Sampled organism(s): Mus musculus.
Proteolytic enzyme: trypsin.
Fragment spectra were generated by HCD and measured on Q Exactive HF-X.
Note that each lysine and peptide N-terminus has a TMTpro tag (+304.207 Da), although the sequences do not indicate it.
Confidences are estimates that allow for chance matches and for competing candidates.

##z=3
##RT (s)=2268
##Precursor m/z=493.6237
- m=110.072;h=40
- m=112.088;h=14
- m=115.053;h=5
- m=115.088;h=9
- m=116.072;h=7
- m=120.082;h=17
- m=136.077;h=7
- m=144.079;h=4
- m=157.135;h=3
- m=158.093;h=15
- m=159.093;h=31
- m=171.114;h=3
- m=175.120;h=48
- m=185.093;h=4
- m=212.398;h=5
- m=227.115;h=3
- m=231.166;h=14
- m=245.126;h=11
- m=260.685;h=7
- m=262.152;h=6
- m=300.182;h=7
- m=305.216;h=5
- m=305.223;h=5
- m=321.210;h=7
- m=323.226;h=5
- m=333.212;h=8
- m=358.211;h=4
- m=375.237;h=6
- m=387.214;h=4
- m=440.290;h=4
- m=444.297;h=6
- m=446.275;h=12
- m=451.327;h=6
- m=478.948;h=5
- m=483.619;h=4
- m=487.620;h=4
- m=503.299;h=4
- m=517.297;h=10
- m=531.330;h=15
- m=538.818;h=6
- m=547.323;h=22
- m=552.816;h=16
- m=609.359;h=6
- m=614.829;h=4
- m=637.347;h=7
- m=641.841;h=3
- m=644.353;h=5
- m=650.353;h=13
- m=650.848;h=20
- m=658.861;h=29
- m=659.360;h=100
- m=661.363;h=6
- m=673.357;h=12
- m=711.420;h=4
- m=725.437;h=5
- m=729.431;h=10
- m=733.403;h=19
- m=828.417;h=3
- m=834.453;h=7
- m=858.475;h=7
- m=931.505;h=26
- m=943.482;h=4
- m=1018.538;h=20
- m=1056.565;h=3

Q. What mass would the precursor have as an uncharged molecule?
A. Computed: 1477.849 Da. Method: (m/z − 1.00728) × 3.

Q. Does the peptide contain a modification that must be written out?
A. No modifications to list.

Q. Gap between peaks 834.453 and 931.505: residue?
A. A difference of 97.052 is observed; it matches proline (P), residue mass 97.053.

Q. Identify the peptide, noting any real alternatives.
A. RSPTWTALSR, 99%

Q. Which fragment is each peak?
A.
m/z 112.088: imm. R-NH3
m/z 158.093: y1-NH3
m/z 159.093: imm. W
m/z 175.120: y1
m/z 231.166: b1++
m/z 245.126: y2-NH3
m/z 262.152: y2
m/z 305.216: intact tag
m/z 358.211: y3-NH3
m/z 375.237: y3
m/z 446.275: y4
m/z 487.620: precursor-H2O+++
m/z 517.297: b6++
m/z 547.323: y5
m/z 552.816: b7++
m/z 609.359: b8++
m/z 644.353: b9-NH3++
m/z 729.431: b4-NH3
m/z 733.403: y6
m/z 834.453: y7
m/z 931.505: y8
m/z 1018.538: y9

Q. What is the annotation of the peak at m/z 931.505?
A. The m/z 931.505 peak is y8, meaning the last 8 residues (PTWTALSR), charge 1+.

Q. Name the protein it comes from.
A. Sodium/potassium-transporting ATPase subunit alpha-2 (Atp1a2, Q6PIE5), residues 412 to 421.

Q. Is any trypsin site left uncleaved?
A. No cut occurred after R1, so the count is 1.